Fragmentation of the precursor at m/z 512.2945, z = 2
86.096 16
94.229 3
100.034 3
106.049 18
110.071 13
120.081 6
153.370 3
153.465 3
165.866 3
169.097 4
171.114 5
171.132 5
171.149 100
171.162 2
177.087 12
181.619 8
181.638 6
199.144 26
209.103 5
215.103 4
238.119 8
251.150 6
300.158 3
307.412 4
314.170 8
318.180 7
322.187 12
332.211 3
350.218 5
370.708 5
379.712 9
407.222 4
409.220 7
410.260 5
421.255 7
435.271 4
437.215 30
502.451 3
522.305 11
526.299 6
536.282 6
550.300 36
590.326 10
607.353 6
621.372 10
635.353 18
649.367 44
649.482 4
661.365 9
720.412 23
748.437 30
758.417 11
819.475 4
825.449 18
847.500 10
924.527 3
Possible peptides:
- VVDLAHLVAS (99%)
Modifications: none; Monoisotopic mass: 1022.5760 Da; Precursor error: -1.6 ppm; Intensity explained: 59%; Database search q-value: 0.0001; Residues whose order the peaks leave open: L4-A5
Explained peaks: 106.049 = y1 +S | 177.087 = y2 +A | 526.299 = y5 +HLV | 825.449 = y8 +DLA | 924.527 = y9 +V | 199.144 = b2 +VV | 314.170 = b3 +D | 635.353 = b6 +LAH | 318.180 = b6^2 | 748.437 = b7 +L | 847.500 = b8 +V | 171.149 = a2 | 607.353 = a6 | 171.114 = int. VA | 209.103 = int. AH | 215.103 = int. VD | 251.150 = int. HL | 300.158 = int. DLA | 322.187 = int. LAH | 350.218 = int. HLV | 421.255 = int. AHLV | 435.271 = int. LAHL | 437.215 = int. DLAH | 86.096 = L/I immonium | 110.071 = H immonium

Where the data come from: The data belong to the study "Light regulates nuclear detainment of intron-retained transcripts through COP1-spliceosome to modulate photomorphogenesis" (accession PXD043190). Sample species: Arabidopsis thaliana. Sample conditions: genotype: DCS1 overexpression (YFP tag); treatment: immunoprecipitation bait DCS1 (YFP tag). Cleavage enzyme: trypsin. Spectra were acquired by HCD fragmentation; the instrument was Orbitrap Fusion.